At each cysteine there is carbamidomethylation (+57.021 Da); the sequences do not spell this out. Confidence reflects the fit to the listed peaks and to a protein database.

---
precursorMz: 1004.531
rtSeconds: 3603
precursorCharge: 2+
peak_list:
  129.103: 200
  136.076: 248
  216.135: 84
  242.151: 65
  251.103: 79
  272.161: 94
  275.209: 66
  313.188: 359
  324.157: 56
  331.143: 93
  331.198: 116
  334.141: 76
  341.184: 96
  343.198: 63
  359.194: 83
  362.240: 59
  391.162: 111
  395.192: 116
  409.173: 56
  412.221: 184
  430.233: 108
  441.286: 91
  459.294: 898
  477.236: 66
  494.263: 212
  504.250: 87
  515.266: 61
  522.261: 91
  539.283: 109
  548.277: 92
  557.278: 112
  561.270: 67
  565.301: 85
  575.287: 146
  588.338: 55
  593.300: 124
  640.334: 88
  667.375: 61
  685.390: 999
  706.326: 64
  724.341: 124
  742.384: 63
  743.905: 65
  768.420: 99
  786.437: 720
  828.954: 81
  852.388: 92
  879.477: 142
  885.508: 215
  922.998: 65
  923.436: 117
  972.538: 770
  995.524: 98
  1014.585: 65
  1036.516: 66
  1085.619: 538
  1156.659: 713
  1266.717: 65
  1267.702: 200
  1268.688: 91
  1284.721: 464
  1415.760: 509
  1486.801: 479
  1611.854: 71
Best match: YSTGLAMQALSVTPEPSKK (prob. 0.99)
Chemical formula: C88H146N22O29S
Share of listed intensity explained: 88%
Bonds covered: 17 of 18
Source protein: Cobalamin binding intrinsic factor (CBLIF, P27352)
Measured neutral mass: 2007.047 Da
Ions assigned:
129.103 y1-H2O
136.076 imm(Y)
216.135 SK internal
242.151 GLA internal
251.103 b2
272.161 TGL internal
275.209 y2
313.188 QAL internal
324.157 a3
331.143 AMQ internal
334.141 b3-H2O
343.198 TGLA internal
359.194 STGL internal
362.240 y3
391.162 b4-H2O
409.173 b4
441.286 y4-H2O
459.294 y4
494.263 a5
504.250 b5-H2O
522.261 b5
539.283 PEPSK internal
565.301 a6
575.287 b6-H2O
588.338 y5
593.300 b6
667.375 y6-H2O
685.390 y6
706.326 b7-H2O
724.341 b7
743.905 y14 2+
768.420 y7-H2O
786.437 y7
828.954 y16 2+
852.388 b8
879.477 y17 2+
885.508 y8
922.998 y18 2+
923.436 b9
972.538 y9
995.524 precursor-H2O 2+
1036.516 b10
1085.619 y10
1156.659 y11
1266.717 y12-H2O
1267.702 y12-NH3
1284.721 y12
1415.760 y13
1486.801 y14

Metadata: The sample is from Homo sapiens. The method of fragmentation was HCD.